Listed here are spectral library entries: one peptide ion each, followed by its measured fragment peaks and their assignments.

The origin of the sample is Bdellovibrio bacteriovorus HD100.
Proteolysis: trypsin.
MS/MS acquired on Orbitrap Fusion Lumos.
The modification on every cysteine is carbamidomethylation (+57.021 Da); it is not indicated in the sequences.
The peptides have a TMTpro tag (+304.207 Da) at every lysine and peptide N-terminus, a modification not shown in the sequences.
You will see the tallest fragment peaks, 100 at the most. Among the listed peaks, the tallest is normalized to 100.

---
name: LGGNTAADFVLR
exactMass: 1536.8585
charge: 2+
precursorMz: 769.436
mz: [211.51, 213.93, 226.82, 230.17, 271.18, 288.20, 304.23, 305.21, 319.00, 365.21, 374.22, 376.25, 381.78, 390.30, 400.73, 418.30, 434.26, 451.32, 475.32, 493.76, 499.82, 511.14, 534.34, 625.81, 649.37, 745.44, 747.42, 760.43, 791.44, 818.47, 840.67, 892.49, 989.51, 1004.53, 1120.57, 1151.60, 1155.98, 1233.66, 1250.66, 1305.69, 1360.70, 1376.72, 1378.72, 1382.74, 1407.73, 1408.73, 1471.01]
i: [4, 5, 79, 20, 10, 6, 5, 26, 4, 8, 4, 9, 4, 18, 11, 30, 4, 15, 7, 7, 4, 5, 100, 4, 5, 7, 14, 12, 8, 12, 5, 7, 6, 46, 45, 8, 7, 9, 9, 11, 9, 79, 97, 84, 7, 9, 5]
label: [null, null, null, null, "y2-NH3", "y2", null, "whole tag", null, null, null, null, null, "a1", null, "b1", null, null, "b2", null, null, null, "y4", null, "y5", null, "b5", "prec-H2O^2", "y7", "b6", null, "y8", "y9-NH3", "b8", "y11", "b9", null, "b10-NH3", "b10", null, null, null, null, null, null, null, null]
Reliability: 99%

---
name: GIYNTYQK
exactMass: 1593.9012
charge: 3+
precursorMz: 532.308
mz: [136.08, 202.09, 216.10, 226.16, 226.81, 226.83, 230.17, 237.12, 278.11, 281.19, 281.68, 305.21, 316.13, 318.14, 319.70, 333.16, 334.14, 354.70, 361.15, 362.24, 388.29, 404.24, 418.23, 427.24, 447.32, 451.32, 474.32, 475.32, 485.77, 561.37, 562.35, 566.34, 578.37, 579.38, 610.39, 637.38, 638.38, 655.41, 665.85, 707.40, 717.88, 724.43, 725.42, 742.44, 751.42, 752.42, 792.46, 809.44, 825.48, 834.46, 835.46, 843.49, 853.47, 853.57, 1153.67, 1414.36]
i: [85, 3, 4, 3, 6, 8, 8, 9, 7, 12, 9, 12, 2, 2, 2, 4, 4, 2, 5, 26, 7, 7, 10, 5, 23, 84, 4, 100, 5, 12, 43, 2, 3, 71, 10, 5, 76, 4, 1, 4, 2, 8, 2, 17, 3, 65, 2, 6, 8, 2, 26, 3, 22, 2, 1, 1]
label: ["immonium Y", null, "int(NT)", "y1^2", null, null, null, null, "int(YN)", null, "y2-NH3^2", "whole tag", null, null, null, null, null, null, null, "b1", null, null, null, null, "a2", "y1", null, "b2", null, "y2-H2O", "y2-NH3", null, null, "y2", "a3", null, "b3", null, null, null, null, "y3-H2O", null, "y3", null, "b4", null, null, "y4-H2O", null, "b5-H2O", "y4", "b5", null, null, null]
Reliability: 99%

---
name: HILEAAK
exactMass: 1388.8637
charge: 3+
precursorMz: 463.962
mz: [136.08, 207.64, 215.14, 221.64, 223.06, 226.82, 230.17, 243.13, 264.18, 272.67, 278.18, 305.21, 307.19, 334.72, 343.01, 359.03, 361.03, 362.23, 388.29, 399.25, 414.28, 429.09, 431.09, 442.27, 450.32, 451.32, 475.32, 522.36, 527.36, 532.34, 544.34, 548.30, 555.36, 562.35, 566.31, 579.38, 593.39, 614.38, 618.36, 621.39, 630.37, 631.37, 648.38, 649.38, 668.44, 670.40, 671.40, 704.43, 713.38, 720.42, 722.44, 765.50, 769.50, 771.52, 777.44, 835.52, 1071.56, 1079.59, 1185.94, 1374.61]
i: [37, 12, 3, 17, 6, 29, 8, 3, 4, 3, 15, 14, 7, 7, 9, 22, 60, 21, 7, 12, 15, 11, 24, 100, 8, 98, 15, 24, 5, 4, 12, 5, 26, 15, 6, 4, 17, 10, 3, 4, 3, 27, 4, 20, 3, 4, 17, 4, 6, 9, 12, 6, 4, 4, 16, 5, 2, 2, 2, 2]
label: [null, null, "int(LE-CO)", "b1^2", null, null, null, "int(LE)", null, null, "b2^2", "whole tag", null, "b3^2", null, null, null, null, null, "b4^2", "a1", null, null, "b1", null, "y1", null, "y2", "a2", null, null, null, "b2", null, null, null, "y3", null, null, null, null, null, null, null, "b3", null, null, "y4-H2O", null, null, "y4", null, null, null, null, "y5", null, null, null, null]
Reliability: 99%

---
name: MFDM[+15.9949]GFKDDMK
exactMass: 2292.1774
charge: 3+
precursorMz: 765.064
mz: [226.82, 230.17, 232.18, 233.18, 243.37, 258.85, 277.91, 305.21, 383.55, 404.19, 408.26, 432.25, 436.26, 447.28, 451.32, 477.02, 481.31, 548.37, 582.36, 583.32, 645.92, 668.69, 670.36, 697.39, 698.35, 733.47, 743.73, 760.06, 812.42, 824.42, 876.43, 897.48, 904.54, 929.47, 962.98, 963.50, 1034.53, 1035.52, 1069.54, 1169.61, 1367.70, 1370.72, 1371.71, 1373.72, 1906.91, 1910.92, 1914.94, 1918.96]
i: [99, 27, 11, 14, 7, 6, 7, 31, 7, 8, 12, 9, 25, 8, 38, 11, 8, 18, 37, 14, 9, 7, 11, 14, 31, 11, 100, 10, 17, 12, 10, 11, 10, 9, 7, 9, 25, 36, 20, 8, 23, 12, 19, 32, 12, 13, 17, 15]
label: [null, null, null, null, null, null, null, "whole tag", null, null, "a1", null, "b1", null, "y1", null, null, null, "y2", "b2", null, null, "a3", "y3", "b3", null, "prec-CH4SO^3", null, "y4", null, null, "y10-CH4SO^2", null, "y10^2", null, null, null, null, null, null, null, null, null, null, null, null, null, null]
Reliability: 99%